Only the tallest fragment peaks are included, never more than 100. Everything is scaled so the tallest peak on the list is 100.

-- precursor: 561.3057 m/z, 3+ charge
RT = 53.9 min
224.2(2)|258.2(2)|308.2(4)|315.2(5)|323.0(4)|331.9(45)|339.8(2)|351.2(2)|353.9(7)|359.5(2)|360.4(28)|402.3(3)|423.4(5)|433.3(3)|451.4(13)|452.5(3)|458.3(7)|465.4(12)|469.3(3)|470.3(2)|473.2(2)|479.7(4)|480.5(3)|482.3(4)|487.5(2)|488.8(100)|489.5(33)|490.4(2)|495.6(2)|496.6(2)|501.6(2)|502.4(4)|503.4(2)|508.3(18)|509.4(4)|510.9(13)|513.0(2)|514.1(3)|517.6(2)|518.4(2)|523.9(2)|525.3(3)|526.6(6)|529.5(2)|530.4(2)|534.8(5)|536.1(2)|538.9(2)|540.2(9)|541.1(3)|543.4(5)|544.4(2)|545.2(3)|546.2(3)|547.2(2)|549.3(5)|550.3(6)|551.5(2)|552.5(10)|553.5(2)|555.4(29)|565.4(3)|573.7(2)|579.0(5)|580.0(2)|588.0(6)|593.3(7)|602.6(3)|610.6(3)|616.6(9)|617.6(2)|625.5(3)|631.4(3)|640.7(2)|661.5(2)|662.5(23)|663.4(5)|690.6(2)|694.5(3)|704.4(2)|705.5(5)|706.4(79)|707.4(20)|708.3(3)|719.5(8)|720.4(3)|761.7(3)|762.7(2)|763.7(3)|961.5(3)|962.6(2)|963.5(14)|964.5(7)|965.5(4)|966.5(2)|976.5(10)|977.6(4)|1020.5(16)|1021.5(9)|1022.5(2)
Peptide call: (+304.21)-QC(+57.02)LPC(+57.02)GPGGK(+304.21) [99%]
PTMs: a TMTpro tag on the N-terminus, carbamidomethylation on C2, carbamidomethylation on C5 and a TMTpro tag on K10 | Theoretical neutral mass: 1680.8937 Da | Precursor mass error: +0.9 ppm | Matched intensity: 63% | Bond coverage: 7 of 9 | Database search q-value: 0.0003 | Residues the ladder does not order: P4-C5, P7-G8
Ion assignments: 488.8: y7++, 706.4: b3, 331.9: y4++, 555.4: prec-H2O+++, 360.4: y5++, 662.5: y4, 707.4: b3 isotope, 508.3: y2, 1020.5: b6, 963.5: b5, 510.9: b6++, 451.4: y1, 976.5: y7, 1021.5: b6 isotope, 616.6: b9++, 719.5: y5, 964.5: b5 isotope, 593.3: b2, 663.4: y4 isotope, 509.4: y2 isotope, 977.6: y7 isotope, 452.5: y1 isotope, 720.4: y5 isotope, 433.3: b1

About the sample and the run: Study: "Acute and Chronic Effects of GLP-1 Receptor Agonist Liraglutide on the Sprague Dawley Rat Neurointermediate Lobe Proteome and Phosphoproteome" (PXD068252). The sample is from Rattus norvegicus. Conditions of this sample: material: neurointermediate lobe of pituitary; strain: Sprague Dawley; fraction: 12. Digestion enzyme: trypsin. Mass spectrometer: Orbitrap Fusion Lumos. Fragmentation method: CID. Fragment tolerance: 0.5 m/z.